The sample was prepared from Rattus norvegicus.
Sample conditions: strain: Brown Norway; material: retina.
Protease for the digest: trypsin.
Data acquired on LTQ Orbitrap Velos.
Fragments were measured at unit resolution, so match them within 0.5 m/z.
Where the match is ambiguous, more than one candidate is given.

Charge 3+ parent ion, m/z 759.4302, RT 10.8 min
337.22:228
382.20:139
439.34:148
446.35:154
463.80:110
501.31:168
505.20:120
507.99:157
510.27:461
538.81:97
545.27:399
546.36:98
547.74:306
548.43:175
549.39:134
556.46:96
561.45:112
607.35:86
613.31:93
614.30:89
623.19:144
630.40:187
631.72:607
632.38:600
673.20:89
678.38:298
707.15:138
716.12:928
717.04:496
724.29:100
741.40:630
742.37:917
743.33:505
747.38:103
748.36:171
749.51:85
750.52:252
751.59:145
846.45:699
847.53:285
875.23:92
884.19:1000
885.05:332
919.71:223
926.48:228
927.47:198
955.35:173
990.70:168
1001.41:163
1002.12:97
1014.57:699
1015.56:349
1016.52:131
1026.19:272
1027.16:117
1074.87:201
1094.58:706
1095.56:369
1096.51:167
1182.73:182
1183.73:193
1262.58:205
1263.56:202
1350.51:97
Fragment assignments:
mz,ion
630.40,y5
926.48,y8
1094.58,y10
1262.58,y12
631.72,y12++
716.12,y14++
884.19,y18++
919.71,y19++
955.35,y20++
990.70,y21++
1026.19,y22++
1074.87,y23++
510.27,b6
607.35,b7
678.38,b8
846.45,b10
1014.57,b12
507.99,b12++
556.46,b13++
1182.73,b14
724.29,b17++
741.40,y6-NH3
747.38,a9
439.34,b5 or y13-H2O+++
613.31,y5-NH3 or y19+++
847.53,b10 isotope
1015.56,b12 isotope
1095.56,y10 isotope
1263.56,y12 isotope
Proposed sequence: KPAAAAPAPAPAPAPAPAKPKEEK
Match confidence: 99%
Elemental formula: C104H170N28O29
Theoretical neutral mass: 2275.2689 Da
Mass error: -0.0 ppm
Intensity explained: 57%
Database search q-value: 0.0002
Measured neutral mass: 2275.269 Da